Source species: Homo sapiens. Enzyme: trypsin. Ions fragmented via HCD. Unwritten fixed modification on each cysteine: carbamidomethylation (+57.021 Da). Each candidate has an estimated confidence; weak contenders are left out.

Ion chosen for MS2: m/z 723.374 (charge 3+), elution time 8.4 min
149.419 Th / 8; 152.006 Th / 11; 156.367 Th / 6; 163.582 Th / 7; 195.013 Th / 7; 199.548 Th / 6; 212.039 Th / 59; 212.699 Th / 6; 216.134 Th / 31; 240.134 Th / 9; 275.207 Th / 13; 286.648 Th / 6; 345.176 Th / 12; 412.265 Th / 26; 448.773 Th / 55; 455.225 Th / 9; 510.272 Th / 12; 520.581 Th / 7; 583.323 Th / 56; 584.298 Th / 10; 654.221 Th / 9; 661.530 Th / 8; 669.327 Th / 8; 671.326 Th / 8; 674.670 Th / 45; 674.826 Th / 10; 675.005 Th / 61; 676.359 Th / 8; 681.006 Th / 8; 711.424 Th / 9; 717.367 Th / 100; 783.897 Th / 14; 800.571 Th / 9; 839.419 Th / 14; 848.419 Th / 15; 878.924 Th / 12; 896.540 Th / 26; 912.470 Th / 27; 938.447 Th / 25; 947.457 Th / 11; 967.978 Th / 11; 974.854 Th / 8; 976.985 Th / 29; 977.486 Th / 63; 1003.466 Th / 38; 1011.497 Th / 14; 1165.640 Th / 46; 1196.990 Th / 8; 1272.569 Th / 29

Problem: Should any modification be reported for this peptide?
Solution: No, none to report.

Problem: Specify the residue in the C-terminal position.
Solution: K, lysine.

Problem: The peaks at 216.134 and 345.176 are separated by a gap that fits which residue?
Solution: Subtraction gives 129.042, which matches the residue mass of glutamate (E) (129.043).

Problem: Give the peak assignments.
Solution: y2 +KK 275.207 | y3 +H 412.265 | y6 +GNK 711.424 | y8 +GK 896.540 | y8++ 448.773 | y11 +PGD 1165.640 | y11++ 583.323 | y15++ 783.897 | y16++ +E 848.419 | y17++ +K 912.470 | y18++ +E 976.985 | b2 +SK 216.134 | b3 +E 345.176 | b9 1003.466 | b12 +PGD 1272.569 | b17++ 878.924 | b18++ +H 947.457 | b19++ +K 1011.497 | y16-H2O++ 839.419 | y18-H2O++ 967.978 | b5-H2O 584.298 | b18-H2O++ 938.447 | precursor-H2O+++ 717.367 | internal PGDGK 455.225 | y18++ M+1 977.486

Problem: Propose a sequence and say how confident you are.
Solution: SKEKESENAPGDGKGNKHKK
Probability: 99%

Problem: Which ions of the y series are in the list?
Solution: y2, y3, y6, y8, y11, y15, y16, y17 and y18.

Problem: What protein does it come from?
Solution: E3 ubiquitin-protein ligase RBBP6 (RBBP6, Q7Z6E9), residues 916 to 935.

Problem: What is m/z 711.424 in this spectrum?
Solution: m/z 711.424 is y6: the last 6 residues (GNKHKK), charge 1+.